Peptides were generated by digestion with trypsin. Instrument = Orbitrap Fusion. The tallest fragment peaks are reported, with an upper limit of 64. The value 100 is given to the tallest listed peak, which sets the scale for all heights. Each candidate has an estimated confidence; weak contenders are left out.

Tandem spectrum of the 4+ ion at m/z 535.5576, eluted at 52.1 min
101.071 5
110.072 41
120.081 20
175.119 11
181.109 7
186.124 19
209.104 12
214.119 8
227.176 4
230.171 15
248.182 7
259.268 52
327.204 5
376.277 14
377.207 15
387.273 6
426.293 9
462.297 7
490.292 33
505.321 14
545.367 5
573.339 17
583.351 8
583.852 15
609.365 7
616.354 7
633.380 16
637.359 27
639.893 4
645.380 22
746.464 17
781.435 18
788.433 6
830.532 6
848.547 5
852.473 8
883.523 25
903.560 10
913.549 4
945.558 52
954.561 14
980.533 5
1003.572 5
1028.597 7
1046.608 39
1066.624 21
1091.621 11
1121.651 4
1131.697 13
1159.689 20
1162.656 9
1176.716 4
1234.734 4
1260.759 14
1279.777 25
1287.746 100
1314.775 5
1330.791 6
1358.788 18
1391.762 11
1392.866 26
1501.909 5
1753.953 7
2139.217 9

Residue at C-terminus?
Arginine [R].

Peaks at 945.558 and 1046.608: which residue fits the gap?
The peaks are 101.050 apart, matching threonine (T) with residue mass 101.048.

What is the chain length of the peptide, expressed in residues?
Number of residues: 15.

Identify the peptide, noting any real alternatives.
  [+229.1629]-GWK[+229.1629]DTIQAHAGEVLR	0.99

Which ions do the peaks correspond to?
1287.746  b(7)
945.558  b(4)
110.072  immonium H
1046.608  b(5)
1159.689  b(6)
1358.788  b(8)
781.435  y(7)
573.339  y(5)
230.171  cleaved tag
1131.697  a(6)
175.119  y(1)
2139.217  precursor
852.473  y(8)
1028.597  b(5)-H2O
830.532  b(3)
1330.791  a(8)
387.273  y(3)
101.071  immonium Q
980.533  y(9)

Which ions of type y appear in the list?
y1, y3, y5, y7, y8 and y9.

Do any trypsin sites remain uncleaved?
The chain stayed uncut after K3, which makes 1.